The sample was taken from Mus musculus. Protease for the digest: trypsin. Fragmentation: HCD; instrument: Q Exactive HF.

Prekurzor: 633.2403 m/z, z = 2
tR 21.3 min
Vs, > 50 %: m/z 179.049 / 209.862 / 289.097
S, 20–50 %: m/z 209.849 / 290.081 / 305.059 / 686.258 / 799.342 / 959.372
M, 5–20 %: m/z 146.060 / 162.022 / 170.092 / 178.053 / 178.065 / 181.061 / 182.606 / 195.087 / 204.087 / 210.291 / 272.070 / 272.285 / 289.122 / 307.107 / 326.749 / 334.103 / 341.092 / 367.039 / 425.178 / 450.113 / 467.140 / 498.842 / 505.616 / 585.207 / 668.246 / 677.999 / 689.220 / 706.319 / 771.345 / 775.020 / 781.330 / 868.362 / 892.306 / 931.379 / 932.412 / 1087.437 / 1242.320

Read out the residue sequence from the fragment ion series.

Precursor record: m/z 633.2403 | charge 2+ | neutral mass 1264.466 Da.

y series, reading in from the C-terminus, initial value water plus a proton (19.018):
y1 179.049: +160.031 = C(+57.02)
y2 307.107: +128.058 = Q
y3 467.140: +160.033 = C(+57.02)
Taking the last y ion from MH+ leaves 798.33 = an unread stretch

b ions in order from the N-terminus, measured from a proton (1.007):
b2 195.087: +194.080 = a mass that would fit G + H
b4 425.178: +230.091 = a mass that would fit E + T, or M + V
b5 585.207: +160.029 = C(+57.02)
b6 686.258: +101.051 = T
b7 799.342: +113.084 = L/I
b8 959.372: +160.030 = C(+57.02)
b9 1087.437: +128.065 = Q
(MH+ - H2O) less the final b ion: 160.03 = C(+57.02)

These singly charged ions give only part of the sequence: [gap 194.080][gap 230.091]C[Carbamidomethyl]TLC[Carbamidomethyl]QC[Carbamidomethyl]. Any L could be I.

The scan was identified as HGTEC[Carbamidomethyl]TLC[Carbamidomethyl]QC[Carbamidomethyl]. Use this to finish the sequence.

HG accounts for the 194.080 gap (calc. 194.080).
TE accounts for the 230.091 gap (calc. 230.090).
Peptide mass: 1264.463 Da (calculated).

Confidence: 99%
Ions assigned:
179.049,y1
195.087,b2
289.097,y2-H2O
290.081,y2-NH3
307.107,y2
425.178,b4
450.113,y3-NH3
467.140,y3
585.207,b5
668.246,b6-H2O
686.258,b6
771.345,a7
781.330,b7-H2O
799.342,b7
931.379,a8
959.372,b8
1087.437,b9